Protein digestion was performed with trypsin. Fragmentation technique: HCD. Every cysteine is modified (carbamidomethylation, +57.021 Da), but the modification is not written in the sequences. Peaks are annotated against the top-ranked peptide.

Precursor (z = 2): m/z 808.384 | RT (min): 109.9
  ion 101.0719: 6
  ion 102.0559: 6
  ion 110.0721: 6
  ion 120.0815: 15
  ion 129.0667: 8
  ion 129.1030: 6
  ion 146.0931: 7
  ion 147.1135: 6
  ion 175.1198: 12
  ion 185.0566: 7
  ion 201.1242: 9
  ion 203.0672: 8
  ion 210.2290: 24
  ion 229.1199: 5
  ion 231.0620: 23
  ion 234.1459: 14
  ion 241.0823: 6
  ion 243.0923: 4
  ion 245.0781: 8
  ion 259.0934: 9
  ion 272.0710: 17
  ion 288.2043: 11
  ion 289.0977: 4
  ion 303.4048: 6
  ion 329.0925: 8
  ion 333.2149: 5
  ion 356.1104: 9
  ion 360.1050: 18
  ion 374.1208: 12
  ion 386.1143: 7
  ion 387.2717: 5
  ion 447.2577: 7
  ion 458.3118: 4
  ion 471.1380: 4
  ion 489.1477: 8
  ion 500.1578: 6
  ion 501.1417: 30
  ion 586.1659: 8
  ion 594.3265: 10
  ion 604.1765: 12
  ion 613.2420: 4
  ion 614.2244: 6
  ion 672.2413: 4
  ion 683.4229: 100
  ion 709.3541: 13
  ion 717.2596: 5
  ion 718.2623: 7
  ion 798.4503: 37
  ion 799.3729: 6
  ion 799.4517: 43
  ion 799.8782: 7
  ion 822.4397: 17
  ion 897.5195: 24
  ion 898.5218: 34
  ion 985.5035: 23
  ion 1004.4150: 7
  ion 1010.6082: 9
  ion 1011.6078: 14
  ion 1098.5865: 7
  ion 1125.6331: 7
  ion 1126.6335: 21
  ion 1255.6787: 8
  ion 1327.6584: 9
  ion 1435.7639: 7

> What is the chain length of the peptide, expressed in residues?
The peptide is 14 residues long.

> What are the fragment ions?
a1 at 101.0719, F immonium at 120.0815, y1-H2O at 129.1030, y1 at 147.1135, y2 at 234.1459, b2-NH3 at 272.0710, b2 at 289.0977, b3-NH3 at 329.0925, y3 at 333.2149, b4-NH3 at 386.1143, y4 at 447.2577, b5-H2O at 500.1578, b5-NH3 at 501.1417, y5 at 594.3265, b6-H2O at 613.2420, b6-NH3 at 614.2244, y6 at 709.3541, p-H2O^2+ at 799.3729, p-H2O^2+ M+1 at 799.8782, y7 at 822.4397, y8 at 985.5035, b9-H2O at 1004.4150, y9 at 1098.5865, y12 at 1327.6584

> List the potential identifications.
QCGGDIYLDFNVSK
Assignment confidence: probable, 90%

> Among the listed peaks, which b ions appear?
b2.

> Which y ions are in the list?
y1, y2, y3, y4, y5, y6, y7, y8, y9 and y12.

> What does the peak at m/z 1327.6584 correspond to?
m/z 1327.6584 = y12; the last 12 residues (GGDIYLDFNVSK), charge 1+.

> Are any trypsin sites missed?
There are none.